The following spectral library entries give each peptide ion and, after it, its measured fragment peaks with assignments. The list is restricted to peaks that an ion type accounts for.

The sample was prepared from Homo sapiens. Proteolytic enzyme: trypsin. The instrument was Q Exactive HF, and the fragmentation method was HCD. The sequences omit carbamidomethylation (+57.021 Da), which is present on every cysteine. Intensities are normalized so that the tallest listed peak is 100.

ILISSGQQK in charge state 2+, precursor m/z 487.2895
<pre>
84.045 -> 14 [imm Q-NH3]
84.081 -> 10 [imm K-NH3]
86.097 -> 100 [imm L/I]
101.071 -> 19 [imm Q]
129.102 -> 18 [y(1)-H2O]
130.086 -> 5 [y(1)-NH3]
147.113 -> 6 [y(1)]
199.181 -> 16 [a(2)]
227.175 -> 10 [b(2)]
275.170 -> 2 [y(2)]
403.229 -> 7 [y(3)]
547.285 -> 3 [y(5)]
634.314 -> 9 [y(6)]
747.401 -> 11 [y(7)]
</pre>
Posterior probability: 99%